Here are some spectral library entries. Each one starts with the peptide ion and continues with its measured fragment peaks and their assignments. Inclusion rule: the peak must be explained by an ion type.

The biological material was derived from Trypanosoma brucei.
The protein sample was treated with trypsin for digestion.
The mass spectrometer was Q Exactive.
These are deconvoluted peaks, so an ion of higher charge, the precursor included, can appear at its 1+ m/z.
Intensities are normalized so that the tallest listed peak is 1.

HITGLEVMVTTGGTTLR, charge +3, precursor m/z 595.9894
> 1036.5490 0.043 [y10]
> 980.5181 0.062 [b9]
> 905.5086 0.221 [y9]
> 881.4573 0.426 [b8]
> 806.4382 0.803 [y8]
> 788.4202 0.056 [y8-H2O]
> 750.4160 1.000 [b7]
> 705.3906 0.477 [y7]
> 687.3788 0.054 [y7-H2O]
> 651.3475 0.611 [b6]
> 604.3430 0.679 [y6]
> 547.3219 0.182 [y5]
> 522.3065 0.091 [b5]
> 409.2189 0.049 [b4]
> 352.1976 0.039 [b3]
> 251.1506 0.171 [b2]
> 223.1561 0.136 [a2]
> 215.1396 0.101 [IT internal]
> 201.1239 0.122 [VT internal]
> 187.1445 0.218 [IT-CO internal]
> 186.1240 0.063 [y3-H2O++]
> 183.1135 0.059 [VT-H2O internal]
> 175.1199 0.272 [y1]
> 173.1291 0.077 [VT-CO internal]
> 159.0768 0.045 [TG internal]
> 110.0719 0.174 [imm(H)]
> 104.0535 0.379 [imm(M)]
> 102.0556 0.091 [imm(E)]
Confidence: very high

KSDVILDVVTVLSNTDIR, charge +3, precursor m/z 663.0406
> 1070.6140 0.046 [b10]
> 1052.5999 0.541 [b10-H2O]
> 1018.5560 0.339 [y9]
> 1000.5351 0.019 [y9-H2O]
> 917.5106 0.157 [y8]
> 870.4950 0.570 [b8]
> 853.4736 0.019 [b8-NH3]
> 818.4393 0.875 [y7]
> 801.4150 0.052 [y7-NH3]
> 771.4245 0.450 [b7]
> 705.3542 1.000 [y6]
> 688.3269 0.034 [y6-NH3]
> 687.3506 0.053 [y6-H2O]
> 656.3994 0.104 [b6]
> 618.3188 0.226 [y5]
> 601.2964 0.019 [y5-NH3]
> 576.3376 0.031 [b11-H2O++]
> 543.3165 0.088 [b5]
> 435.7503 0.023 [b8++]
> 430.2297 0.029 [b4]
> 288.2034 0.544 [y2]
> 229.1186 0.089 [LD internal]
> 227.1750 0.025 [IL internal]
> 215.1030 0.127 [DV internal]
> 201.1234 0.171 [VT internal]
> 199.1809 0.037 [IL-CO internal]
> 187.1081 0.288 [DV-CO internal]
> 183.1134 0.078 [VT-H2O internal]
> 175.1193 0.173 [y1]
> 173.1291 0.157 [VT-CO internal]
Confidence: very high